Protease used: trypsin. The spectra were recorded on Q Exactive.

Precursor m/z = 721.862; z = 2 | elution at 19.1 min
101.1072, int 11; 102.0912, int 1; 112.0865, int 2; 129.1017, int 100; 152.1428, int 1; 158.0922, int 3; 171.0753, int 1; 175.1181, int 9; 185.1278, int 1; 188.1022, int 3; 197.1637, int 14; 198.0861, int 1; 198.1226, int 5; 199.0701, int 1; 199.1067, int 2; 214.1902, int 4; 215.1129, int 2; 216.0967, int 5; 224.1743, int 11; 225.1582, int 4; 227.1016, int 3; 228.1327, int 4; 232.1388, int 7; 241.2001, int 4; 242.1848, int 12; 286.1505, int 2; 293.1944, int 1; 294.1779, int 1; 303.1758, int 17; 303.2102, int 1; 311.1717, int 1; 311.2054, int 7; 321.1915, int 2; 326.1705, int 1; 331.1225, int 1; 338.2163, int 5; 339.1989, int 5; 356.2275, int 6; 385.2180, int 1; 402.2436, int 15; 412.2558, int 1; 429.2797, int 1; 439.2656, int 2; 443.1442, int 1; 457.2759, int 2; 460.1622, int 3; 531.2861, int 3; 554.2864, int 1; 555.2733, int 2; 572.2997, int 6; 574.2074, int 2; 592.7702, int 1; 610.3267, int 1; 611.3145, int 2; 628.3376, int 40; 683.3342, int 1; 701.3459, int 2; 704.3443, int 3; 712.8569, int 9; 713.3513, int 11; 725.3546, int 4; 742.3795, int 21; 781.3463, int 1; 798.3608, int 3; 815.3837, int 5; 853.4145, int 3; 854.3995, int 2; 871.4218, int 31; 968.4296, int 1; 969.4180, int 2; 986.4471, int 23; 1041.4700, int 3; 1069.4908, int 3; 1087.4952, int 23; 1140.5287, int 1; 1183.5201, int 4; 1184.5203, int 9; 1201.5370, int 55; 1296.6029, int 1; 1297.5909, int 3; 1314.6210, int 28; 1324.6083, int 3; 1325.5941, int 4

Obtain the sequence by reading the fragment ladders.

The precursor m/z of 721.862 at charge 2+ translates to a neutral mass of 1441.709 Da.

Beginning at water plus a proton (19.018), read the y ions from the C-terminus:
y1 175.1181: +156.1003 = R
y2 232.1388: +57.0207 = G
y3 303.1758: +71.0370 = A
y4 402.2436: +99.0678 = V
y5 531.2861: +129.0425 = E
y6 628.3376: +97.0515 = P
y7 742.3795: +114.0419 = N
y8 871.4218: +129.0423 = E
y9 986.4471: +115.0253 = D
y10 1087.4952: +101.0481 = T
y11 1201.5370: +114.0418 = N
y12 1314.6210: +113.0840 = L/I
From the final y ion to the full peptide (MH+): 128.10 = K

b series, read from the N-terminus, starting from a proton (1.007):
b2 242.1848: +241.1775 = tentatively K + L/I, order unknown
b3 356.2275: +114.0427 = N
b4 457.2759: +101.0484 = T
b5 572.2997: +115.0238 = D
b6 701.3459: +129.0462 = E
b7 815.3837: +114.0378 = N
b9 1041.4700: +226.0863 = tentatively E + P, order unknown

Result: KLNTDENPEVAGR, 1441.716 Da (calculated). Caveat: nothing in these steps tells L from I.

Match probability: 0.99
What each peak is: 101.1072 [a1], 112.0865 [R-NH3 immonium], 158.0922 [y1-NH3], 175.1181 [y1], 188.1022 [internal NT-CO], 198.0861 [internal NT-H2O], 199.1067 [internal PE-CO], 214.1902 [a2], 215.1129 [y2-NH3], 216.0967 [internal NT], 224.1743 [b2-H2O], 225.1582 [b2-NH3], 227.1016 [internal PE], 228.1327 [internal LN], 232.1388 [y2], 242.1848 [b2], 286.1505 [y3-NH3], 303.1758 [y3], 326.1705 [internal PEV], 331.1225 [internal NTD], 338.2163 [b3-H2O], 339.1989 [b3-NH3], 356.2275 [b3], 385.2180 [y4-NH3], 402.2436 [y4], 429.2797 [a4], 439.2656 [b4-H2O], 457.2759 [b4], 460.1622 [internal NTDE], 531.2861 [y5], 554.2864 [b5-H2O], 555.2733 [b5-NH3], 572.2997 [b5], 610.3267 [y6-H2O], 611.3145 [y6-NH3], 628.3376 [y6], 683.3342 [b6-H2O], 701.3459 [b6], 712.8569 [p-H2O++], 713.3513 [p-NH3++], 725.3546 [y7-NH3], 742.3795 [y7], 798.3608 [b7-NH3], 815.3837 [b7], 853.4145 [y8-H2O], 854.3995 [y8-NH3], 871.4218 [y8], 968.4296 [y9-H2O], 969.4180 [y9-NH3], 986.4471 [y9], 1041.4700 [b9], 1069.4908 [y10-H2O], 1087.4952 [y10], 1183.5201 [y11-H2O], 1184.5203 [y11-NH3], 1201.5370 [y11], 1296.6029 [y12-H2O], 1297.5909 [y12-NH3], 1314.6210 [y12]